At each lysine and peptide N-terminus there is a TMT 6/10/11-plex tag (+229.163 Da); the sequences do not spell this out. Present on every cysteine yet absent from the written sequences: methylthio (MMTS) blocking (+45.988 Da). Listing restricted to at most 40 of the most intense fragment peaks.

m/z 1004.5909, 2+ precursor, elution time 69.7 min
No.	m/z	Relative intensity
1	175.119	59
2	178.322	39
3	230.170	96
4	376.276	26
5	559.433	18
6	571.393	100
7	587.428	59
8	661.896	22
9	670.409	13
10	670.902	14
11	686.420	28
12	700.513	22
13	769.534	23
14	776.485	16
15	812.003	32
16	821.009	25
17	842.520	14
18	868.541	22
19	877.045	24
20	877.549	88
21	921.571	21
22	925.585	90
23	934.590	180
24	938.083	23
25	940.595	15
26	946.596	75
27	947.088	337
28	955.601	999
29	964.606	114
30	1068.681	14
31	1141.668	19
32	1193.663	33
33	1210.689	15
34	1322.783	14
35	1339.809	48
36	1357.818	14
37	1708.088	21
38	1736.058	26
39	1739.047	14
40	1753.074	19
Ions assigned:
175.119,y1+
230.170,whole tag
559.433,a1+
571.393,y5+
587.428,b1+
670.409,b8-H3PO4++
686.420,y6+
700.513,b2+
769.534,b3-H3PO4+
776.485,b10-H3PO4++
812.003,b11-H3PO4++
842.520,y7+
868.541,b12-H3PO4++
955.601,parent-H3PO4++
1068.681,b6-H3PO4+
1141.668,y10+
1210.689,y11-H3PO4+
1339.809,b8-H3PO4+
Plausible peptides:
1. KLS[Phospho]GLERDVLAIR	99%
PTMs: phosphorylation on S3; Molecular formula: C80[13C]8H157N22[15N]2O26P; Theoretical neutral mass: 2007.1648 Da; Matched intensity: 56%; Source protein: Spectrin beta chain, erythrocytic (Sptb, P15508); Location: 988-1000; Observed mass: 2007.167 Da

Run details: Organism: Mus musculus. Sample conditions: strain: C57BL/6J; material: quadriceps muscle; extract: TiO2 phosphopeptide enrichment (acetyl-lysine flow-through); sex: female; mixed groups: young, aged, aged + Corylin, pooled reference. Proteolytic enzyme: trypsin. Instrument used: Orbitrap Fusion Lumos.